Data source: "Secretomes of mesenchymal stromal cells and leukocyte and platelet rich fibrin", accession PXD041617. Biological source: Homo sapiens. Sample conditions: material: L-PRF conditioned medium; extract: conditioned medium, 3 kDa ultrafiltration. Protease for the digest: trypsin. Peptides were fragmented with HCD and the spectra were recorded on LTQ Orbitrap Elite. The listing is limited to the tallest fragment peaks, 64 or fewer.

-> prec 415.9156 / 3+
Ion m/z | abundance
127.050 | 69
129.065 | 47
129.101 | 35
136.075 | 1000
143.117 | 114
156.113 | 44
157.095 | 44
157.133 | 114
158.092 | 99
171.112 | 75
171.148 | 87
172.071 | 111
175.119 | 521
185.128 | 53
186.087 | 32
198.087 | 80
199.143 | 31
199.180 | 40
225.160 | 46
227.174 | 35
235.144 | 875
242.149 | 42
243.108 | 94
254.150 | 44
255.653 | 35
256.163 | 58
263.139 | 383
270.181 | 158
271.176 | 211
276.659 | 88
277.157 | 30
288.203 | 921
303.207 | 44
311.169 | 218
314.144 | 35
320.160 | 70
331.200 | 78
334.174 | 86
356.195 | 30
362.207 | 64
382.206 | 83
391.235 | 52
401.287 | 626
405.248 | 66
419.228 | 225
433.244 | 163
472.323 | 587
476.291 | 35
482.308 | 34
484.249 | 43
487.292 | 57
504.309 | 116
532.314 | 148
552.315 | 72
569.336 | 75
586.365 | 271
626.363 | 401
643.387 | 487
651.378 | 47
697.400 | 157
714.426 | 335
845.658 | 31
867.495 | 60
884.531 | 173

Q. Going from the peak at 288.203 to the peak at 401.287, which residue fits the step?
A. They sit 113.084 apart, and that matches leucine or isoleucine (L/I) (residue mass 113.084).

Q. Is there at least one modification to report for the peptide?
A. No reportable modification.

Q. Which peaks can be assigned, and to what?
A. y1 +R = 175.119 | y2 +L = 288.203 | y3 +I = 401.287 | y4 +A = 472.323 | y5 +N = 586.365 | y6 +G = 643.387 | y7 +A = 714.426 | y9 +GL = 884.531 | b2 +YV = 263.139 | b3 +V = 362.207 | b4 +G = 419.228 | b5 +L = 532.314 | y1-NH3 = 158.092 | y2-NH3 = 271.176 | y5-NH3 = 569.336 | y6-NH3 = 626.363 | y7-NH3 = 697.400 | a2 = 235.144 | a4 = 391.235 | int. AG = 129.065 | int. VG-CO = 129.101 | int. GL-CO = 143.117 | int. VG = 157.095 | int. LA-CO = 157.133 | int. GL = 171.112 | int. VV-CO = 171.148 | int. GN = 172.071 | int. LA = 185.128 | int. NA = 186.087 | int. VV = 199.143 | int. IL-CO = 199.180 | int. IL = 227.174 | int. GLA = 242.149 | int. AGN = 243.108 | int. VVG = 256.163 | int. VGL = 270.181 | int. AGNA = 314.144 | int. LAGN = 356.195 | imm. Y = 136.075

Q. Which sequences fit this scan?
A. YVVGLAGNAILR (confidence 99%)

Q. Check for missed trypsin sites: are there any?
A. No missed sites.

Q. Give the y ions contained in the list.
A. y1, y2, y3, y4, y5, y6, y7 and y9.

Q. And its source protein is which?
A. Neutrophil gelatinase-associated lipocalin (LCN2, P80188), residues 52 to 63.